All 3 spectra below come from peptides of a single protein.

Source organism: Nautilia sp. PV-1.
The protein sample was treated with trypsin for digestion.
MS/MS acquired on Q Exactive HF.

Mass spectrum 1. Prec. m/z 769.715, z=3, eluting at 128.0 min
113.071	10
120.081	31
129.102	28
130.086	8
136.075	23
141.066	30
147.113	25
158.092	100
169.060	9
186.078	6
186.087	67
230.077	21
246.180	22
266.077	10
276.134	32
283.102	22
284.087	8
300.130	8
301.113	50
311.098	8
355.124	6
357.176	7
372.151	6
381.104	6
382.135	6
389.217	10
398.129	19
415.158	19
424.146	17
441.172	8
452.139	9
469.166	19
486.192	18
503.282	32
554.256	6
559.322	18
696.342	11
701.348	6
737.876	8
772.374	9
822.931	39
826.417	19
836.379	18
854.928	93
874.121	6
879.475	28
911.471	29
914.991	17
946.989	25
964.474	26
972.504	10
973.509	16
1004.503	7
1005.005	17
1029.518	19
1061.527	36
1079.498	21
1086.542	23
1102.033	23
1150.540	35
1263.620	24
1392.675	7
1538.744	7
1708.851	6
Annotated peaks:
147.113,y1
246.180,y2
503.282,y4
836.379,y7
964.474,y8
1079.498,y9
1150.540,y10
1263.620,y11
696.342,y12^2+
1538.744,y13
826.417,y14^2+
1708.851,y15
854.928,y15^2+
911.471,y16^2+
946.989,y17^2+
1004.503,y18^2+
1061.527,y19^2+
186.087,b2
300.130,b3
415.158,b4
486.192,b5
129.102,y1-H2O
130.086,y1-NH3
701.348,y6-CH4SO
1086.542,y10-CH4SO
822.931,y15-CH4SO^2+
879.475,y16-CH4SO^2+
914.991,y17-CH4SO^2+
972.504,y18-CH4SO^2+
1029.518,y19-CH4SO^2+
169.060,b2-NH3
283.102,b3-NH3
398.129,b4-NH3
469.166,b5-NH3
158.092,a2
230.077,internal-ND
276.134,internal-FQ
301.113,internal-AND
357.176,internal-EQV
372.151,internal-ANDA
389.217,internal-LFQ
120.081,imm. F
1005.005,y18^2+ M+1
Call: NANDAIGLFQIADKAM[+15.9949]DEQVK
Confidence in the match: confident

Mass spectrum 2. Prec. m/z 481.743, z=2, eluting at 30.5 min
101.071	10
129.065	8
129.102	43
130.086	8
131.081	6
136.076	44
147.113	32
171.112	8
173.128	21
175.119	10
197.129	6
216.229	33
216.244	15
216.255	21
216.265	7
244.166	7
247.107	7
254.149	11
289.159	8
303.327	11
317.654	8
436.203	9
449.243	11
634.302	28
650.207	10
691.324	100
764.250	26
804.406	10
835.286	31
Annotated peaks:
147.113,y1
436.203,y4
634.302,y6
317.654,y6^2+
691.324,y7
804.406,y8
129.102,y1-H2O
130.086,y1-NH3
254.149,b3-H2O
131.081,a2
244.166,a3
Call: ASIGPTSSDK
Confidence in the match: confident

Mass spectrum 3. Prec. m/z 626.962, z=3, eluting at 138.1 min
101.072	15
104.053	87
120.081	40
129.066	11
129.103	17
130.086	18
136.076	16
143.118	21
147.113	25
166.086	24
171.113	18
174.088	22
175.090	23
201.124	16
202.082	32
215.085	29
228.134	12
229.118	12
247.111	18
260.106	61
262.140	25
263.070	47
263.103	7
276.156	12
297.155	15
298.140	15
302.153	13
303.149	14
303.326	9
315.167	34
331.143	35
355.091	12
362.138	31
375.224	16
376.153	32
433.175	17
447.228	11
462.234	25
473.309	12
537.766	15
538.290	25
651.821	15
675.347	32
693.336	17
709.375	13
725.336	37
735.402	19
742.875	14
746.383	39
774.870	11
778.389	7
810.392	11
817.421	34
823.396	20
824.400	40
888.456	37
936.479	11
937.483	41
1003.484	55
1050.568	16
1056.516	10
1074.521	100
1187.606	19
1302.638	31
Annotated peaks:
147.113,y1
262.140,y2
375.224,y3
538.290,y4
675.347,y5
746.383,y6
817.421,y7
888.456,y8
1003.484,y9
1074.521,y10
537.766,y10^2+
1187.606,y11
1302.638,y12
651.821,y12^2+
725.336,y13^2+
774.870,y14^2+
810.392,y15^2+
129.066,b2
260.106,b3
331.143,b4
129.103,y1-H2O
130.086,y1-NH3
1056.516,y10-H2O
693.336,y13-CH4SO^2+
742.875,y14-CH4SO^2+
778.389,y15-CH4SO^2+
101.072,a2
303.149,a4
143.118,internal-AV-CO
171.113,internal-AV
201.124,internal-DI-CO
229.118,internal-DI
247.111,internal-VM[+15.9949]
263.070,internal-M[+15.9949]D
302.153,internal-MAV
362.138,internal-VM[+15.9949]D
376.153,internal-M[+15.9949]DI
433.175,internal-AVM[+15.9949]D
104.053,imm. M
136.076,imm. Y
Call: GAMAVM[+15.9949]DIADAAAHYLDK
Confidence in the match: confident

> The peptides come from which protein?
Flagellin (NAMH_1611, B9L6L0, Nautilia profundicola).

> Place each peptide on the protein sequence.
NANDAIGLFQIADKAMDEQVK (67-87), ASIGPTSSDK (159-168), GAMAVMDIADAAAHYLDK (402-419).

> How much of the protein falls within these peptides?
They cover 10% of the protein, 49 of its 493 residues.